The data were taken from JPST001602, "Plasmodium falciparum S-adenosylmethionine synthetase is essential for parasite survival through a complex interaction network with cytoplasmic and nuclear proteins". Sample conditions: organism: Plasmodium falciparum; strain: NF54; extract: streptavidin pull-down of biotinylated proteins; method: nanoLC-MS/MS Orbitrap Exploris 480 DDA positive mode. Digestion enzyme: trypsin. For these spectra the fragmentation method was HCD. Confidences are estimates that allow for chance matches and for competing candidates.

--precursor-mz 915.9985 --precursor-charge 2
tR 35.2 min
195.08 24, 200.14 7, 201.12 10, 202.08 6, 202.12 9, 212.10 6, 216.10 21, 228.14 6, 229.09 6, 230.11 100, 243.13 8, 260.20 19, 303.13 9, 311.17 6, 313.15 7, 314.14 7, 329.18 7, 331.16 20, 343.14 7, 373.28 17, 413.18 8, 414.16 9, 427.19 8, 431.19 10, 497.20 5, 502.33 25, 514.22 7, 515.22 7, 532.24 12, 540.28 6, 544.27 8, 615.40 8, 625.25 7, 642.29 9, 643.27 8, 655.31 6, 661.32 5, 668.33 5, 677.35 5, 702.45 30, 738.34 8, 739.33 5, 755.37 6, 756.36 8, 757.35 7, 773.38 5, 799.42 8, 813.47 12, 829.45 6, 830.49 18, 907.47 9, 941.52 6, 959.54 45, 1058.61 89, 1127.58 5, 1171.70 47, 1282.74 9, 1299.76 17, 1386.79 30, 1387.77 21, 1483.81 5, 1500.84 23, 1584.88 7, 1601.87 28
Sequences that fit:
1) TQTNSQIVEQSIELLK 99%
Modified residues: none | Calculated mass: 1829.9735 Da | Intensity explained: 80% | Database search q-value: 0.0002
Peaks accounted for: 230.11 -> b2+ | 1058.61 -> y9+ | 1171.70 -> y10+ | 959.54 -> y8+ | 702.45 -> y6+ | 1386.79 -> y12+ | 1601.87 -> y14+ | 502.33 -> y4+ | 1500.84 -> y13+ | 216.10 -> int. TN | 331.16 -> b3+ | 260.20 -> y2+ | 830.49 -> y7+ | 373.28 -> y3+ | 1299.76 -> y11+ | 532.24 -> b5+ | 813.47 -> y7-NH3+ | 201.12 -> int. SI | 431.19 -> int. QTNS | 303.13 -> int. TNS | 642.29 -> b6-H2O+ | 202.12 -> a2+ | 907.47 -> p-NH3++ | 1282.74 -> y11-NH3+ | 643.27 -> b6-NH3+ | 615.40 -> y5+ | 427.19 -> b4-H2O+ | 756.36 -> b7-NH3+ | 243.13 -> int. IE | 313.15 -> b3-H2O+ | 515.22 -> b5-NH3+ | 329.18 -> int. SQI | 314.14 -> b3-NH3+ | 514.22 -> b5-H2O+ | 755.37 -> b7-H2O+ | 941.52 -> y8-H2O+ | 311.17 -> int. SQI-H2O | 212.10 -> b2-H2O+ | 202.08 -> int. NS | 773.38 -> b7+ | 1483.81 -> y13-NH3+